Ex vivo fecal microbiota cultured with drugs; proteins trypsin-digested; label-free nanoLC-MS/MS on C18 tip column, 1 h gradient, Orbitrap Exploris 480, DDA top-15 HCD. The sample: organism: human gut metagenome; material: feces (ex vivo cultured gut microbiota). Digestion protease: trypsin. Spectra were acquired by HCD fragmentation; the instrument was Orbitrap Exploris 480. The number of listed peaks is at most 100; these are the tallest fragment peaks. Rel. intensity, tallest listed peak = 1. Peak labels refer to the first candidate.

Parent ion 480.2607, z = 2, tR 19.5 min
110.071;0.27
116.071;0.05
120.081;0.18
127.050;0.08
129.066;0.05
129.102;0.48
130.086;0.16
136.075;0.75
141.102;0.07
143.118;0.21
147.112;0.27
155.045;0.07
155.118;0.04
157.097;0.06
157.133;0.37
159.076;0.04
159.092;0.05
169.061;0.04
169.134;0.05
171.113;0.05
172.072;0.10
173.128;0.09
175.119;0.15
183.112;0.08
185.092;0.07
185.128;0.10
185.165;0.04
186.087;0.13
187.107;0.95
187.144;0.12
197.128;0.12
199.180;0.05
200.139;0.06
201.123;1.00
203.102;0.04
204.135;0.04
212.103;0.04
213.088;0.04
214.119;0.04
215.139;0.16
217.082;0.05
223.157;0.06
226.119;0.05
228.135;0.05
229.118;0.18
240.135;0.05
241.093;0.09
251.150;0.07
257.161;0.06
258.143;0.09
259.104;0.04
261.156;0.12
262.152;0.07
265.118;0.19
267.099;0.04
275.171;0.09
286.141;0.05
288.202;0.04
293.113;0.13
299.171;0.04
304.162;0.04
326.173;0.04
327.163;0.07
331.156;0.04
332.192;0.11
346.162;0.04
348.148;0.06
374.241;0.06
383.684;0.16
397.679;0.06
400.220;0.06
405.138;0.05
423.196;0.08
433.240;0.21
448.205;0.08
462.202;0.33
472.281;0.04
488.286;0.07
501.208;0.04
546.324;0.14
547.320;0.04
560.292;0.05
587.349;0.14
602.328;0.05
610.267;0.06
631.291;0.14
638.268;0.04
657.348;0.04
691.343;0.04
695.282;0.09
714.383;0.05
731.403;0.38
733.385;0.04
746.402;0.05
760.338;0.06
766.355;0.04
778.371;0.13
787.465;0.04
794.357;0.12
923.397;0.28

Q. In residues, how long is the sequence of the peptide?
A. A total of 9 residues.

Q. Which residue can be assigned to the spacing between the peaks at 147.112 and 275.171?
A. The interval measures 128.059 and matches glutamine (Q), residue mass 128.059.

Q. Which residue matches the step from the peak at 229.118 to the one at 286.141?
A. The spacing of 57.023 matches glycine (G), whose residue mass is 57.021.

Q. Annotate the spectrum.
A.
* 129.102 = y(1)-H2O
* 130.086 = y(1)-NH3
* 147.112 = y(1)
* 201.123 = a(2)
* 229.118 = b(2)
* 257.161 = y(2)-H2O
* 258.143 = a(3)
* 275.171 = y(2)
* 286.141 = b(3)
* 299.171 = internal-LGQ
* 332.192 = y(3)
* 400.220 = internal-GQIT
* 433.240 = y(4)
* 546.324 = y(5)
* 714.383 = y(7)-NH3
* 731.403 = y(7)

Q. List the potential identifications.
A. DLGQITGQK [very high, 99%]

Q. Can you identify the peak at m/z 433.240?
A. m/z 433.240 represents y(4), namely the last 4 residues (TGQK), charge 1+.